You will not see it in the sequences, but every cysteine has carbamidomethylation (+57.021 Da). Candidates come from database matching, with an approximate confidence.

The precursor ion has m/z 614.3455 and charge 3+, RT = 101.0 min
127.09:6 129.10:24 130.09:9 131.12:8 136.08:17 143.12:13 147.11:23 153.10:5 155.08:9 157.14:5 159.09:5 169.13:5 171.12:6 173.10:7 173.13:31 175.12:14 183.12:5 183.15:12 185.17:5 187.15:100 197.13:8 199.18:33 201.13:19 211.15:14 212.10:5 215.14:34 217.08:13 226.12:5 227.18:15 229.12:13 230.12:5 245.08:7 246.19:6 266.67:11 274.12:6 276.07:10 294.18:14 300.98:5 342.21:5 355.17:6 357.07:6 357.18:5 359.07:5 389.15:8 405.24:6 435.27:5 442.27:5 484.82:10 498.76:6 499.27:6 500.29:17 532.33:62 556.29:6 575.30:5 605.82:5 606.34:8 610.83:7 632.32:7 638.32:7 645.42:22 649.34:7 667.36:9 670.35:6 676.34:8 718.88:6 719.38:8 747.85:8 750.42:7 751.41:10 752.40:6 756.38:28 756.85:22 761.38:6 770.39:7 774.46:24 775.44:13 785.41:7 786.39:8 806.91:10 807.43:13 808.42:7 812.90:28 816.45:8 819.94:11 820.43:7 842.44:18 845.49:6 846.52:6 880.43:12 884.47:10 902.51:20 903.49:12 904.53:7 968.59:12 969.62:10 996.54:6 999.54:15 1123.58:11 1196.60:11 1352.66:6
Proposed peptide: LPPPPPGEGPGAELPLFR [99%]
Mods: none | Chemical formula: C87H133N21O23 | Calculated monoisotopic mass: 1839.9883 Da | Error: +14.3 ppm | Share of listed intensity explained: 24% | Backbone bonds with an ion: 12 of 17 | From protein: Prolyl 3-hydroxylase 2 (P3H2, Q8IVL5) | Organism: Homo sapiens | Observed mass: 1840.015 Da | Termini: one end was not made by the enzyme | Stretches of unproven order: L1-P2, P6-E8, L16-F17
Identified fragments: 175.12 y1, 435.27 y3, 532.33 y4, 266.67 y4^2, 645.42 y5, 774.46 y6, 845.49 y7, 902.51 y8, 500.29 y9^2, 670.35 y13^2, 718.88 y14^2, 211.15 b2, 785.41 b8, 842.44 b9, 996.54 b11, 1196.60 b13, 807.43 y16-NH3^2, 183.15 a2, 212.10 internal-GPG, 719.38 y14^2 13C

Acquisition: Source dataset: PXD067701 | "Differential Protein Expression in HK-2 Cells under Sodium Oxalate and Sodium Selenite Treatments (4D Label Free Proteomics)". Sampled organism(s): Homo sapiens. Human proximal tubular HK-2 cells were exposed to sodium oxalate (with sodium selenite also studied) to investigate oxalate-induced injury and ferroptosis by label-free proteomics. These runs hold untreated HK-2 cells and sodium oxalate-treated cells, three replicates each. The sample: strain: HK-2; material: cells. Peptides were generated by digestion with trypsin. Instrument: Q Exactive, HCD.